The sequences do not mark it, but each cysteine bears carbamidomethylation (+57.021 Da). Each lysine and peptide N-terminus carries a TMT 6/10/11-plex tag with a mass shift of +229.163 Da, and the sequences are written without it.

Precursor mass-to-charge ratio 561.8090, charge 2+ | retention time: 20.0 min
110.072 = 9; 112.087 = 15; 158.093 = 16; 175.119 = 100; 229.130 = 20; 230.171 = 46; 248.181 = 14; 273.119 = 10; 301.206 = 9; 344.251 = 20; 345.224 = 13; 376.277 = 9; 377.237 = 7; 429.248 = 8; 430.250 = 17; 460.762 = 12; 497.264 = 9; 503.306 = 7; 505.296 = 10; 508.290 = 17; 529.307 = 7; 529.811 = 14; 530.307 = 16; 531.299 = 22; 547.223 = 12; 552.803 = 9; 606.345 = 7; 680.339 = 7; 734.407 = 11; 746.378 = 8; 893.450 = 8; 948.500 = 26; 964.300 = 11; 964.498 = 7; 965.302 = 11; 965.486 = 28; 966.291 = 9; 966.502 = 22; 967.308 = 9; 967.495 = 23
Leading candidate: FQTQVDR
Conf.: 95%
Could also be: n/a
Mods: only the fixed ones
Molecular formula: C46[13C]4H80N13[15N]O15
Monoisotopic mass: 1121.6032 Da
Precursor error: +0.2 ppm
Protein match: Secernin-2 (Scrn2, Q6AYR8)
Species: Rattus norvegicus
Neutral mass: 1121.603 Da
Stretches of unproven order: V5-D6
Fragment annotation: 112.087 -> imm R-17; 158.093 -> y1-17; 175.119 -> y1; 230.171 -> cleaved tag; 273.119 -> y2-17; 377.237 -> b1; 505.296 -> b2; 552.803 -> parent-18(2+); 606.345 -> b3; 734.407 -> b4; 746.378 -> y6; 948.500 -> b6

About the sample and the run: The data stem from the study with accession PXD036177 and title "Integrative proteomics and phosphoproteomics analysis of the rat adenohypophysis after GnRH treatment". The specimen is from Rattus norvegicus. Experimental condition: material: adenohypophysis; multiplexed conditions: negative control and GnRH (gonadorelin) treated. Proteins were subjected to digestion with trypsin. Instrument: Q Exactive HF (fragmentation by HCD).